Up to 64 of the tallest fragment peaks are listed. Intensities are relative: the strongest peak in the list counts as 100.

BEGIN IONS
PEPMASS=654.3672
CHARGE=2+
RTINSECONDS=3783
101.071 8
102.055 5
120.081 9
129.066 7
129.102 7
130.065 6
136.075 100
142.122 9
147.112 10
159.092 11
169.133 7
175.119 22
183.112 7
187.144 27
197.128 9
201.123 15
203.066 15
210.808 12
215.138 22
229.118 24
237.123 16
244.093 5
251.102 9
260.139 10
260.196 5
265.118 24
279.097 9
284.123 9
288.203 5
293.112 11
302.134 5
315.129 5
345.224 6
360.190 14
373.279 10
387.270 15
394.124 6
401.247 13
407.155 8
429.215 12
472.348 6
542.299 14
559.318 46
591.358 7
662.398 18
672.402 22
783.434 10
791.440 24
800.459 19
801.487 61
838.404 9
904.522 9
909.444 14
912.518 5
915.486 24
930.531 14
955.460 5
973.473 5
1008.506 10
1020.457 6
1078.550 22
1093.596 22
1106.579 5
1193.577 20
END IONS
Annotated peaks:
147.112,y1 +K
260.196,y2 +L
373.279,y3 +L
472.348,y4 +V
801.487,y7 +PTM
401.247,y7²⁺
930.531,y8 +E
1093.596,y9 +Y
215.138,b2 +LT
129.102,y1-H2O
912.518,y8-H2O
197.128,b2-H2O
360.190,b3-H2O
187.144,a2
429.215,internal PTMV
542.299,internal PTMVL
102.055,imm. E
136.075,imm. Y
Putative peptide: LTYEPTMVLLK
Confidence: secure, 99%
Molecular formula: C61H102N12O17S
Matched intensity: 38%
Bonds covered: 7 of 10
Protein match: Phosphatidylinositol 3,4,5-trisphosphate 3-phosphatase and dual-specificity protein phosphatase PTEN (LOC116302926, A0A6P8IPA3)
Location: 185-195
Measured neutral mass: 1306.720 Da
Order taken from the database: L1-T2, P5-M7
Likely also present: IDYDQIGDVLR/2 at m/z 653.84, with y1 175.119, b2 229.118, y2 288.203, y3 387.270, y5 559.318, y6 672.402, y7 800.459, y8 915.486, y9 1078.550, y10 1193.577

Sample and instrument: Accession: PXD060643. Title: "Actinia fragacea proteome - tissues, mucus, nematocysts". Taxonomy: Actinia fragacea. The sample: material: nematocysts; extract: SDT buffer protein extract, trypsin digest. Protease used: trypsin. The instrument used was Q Exactive HF.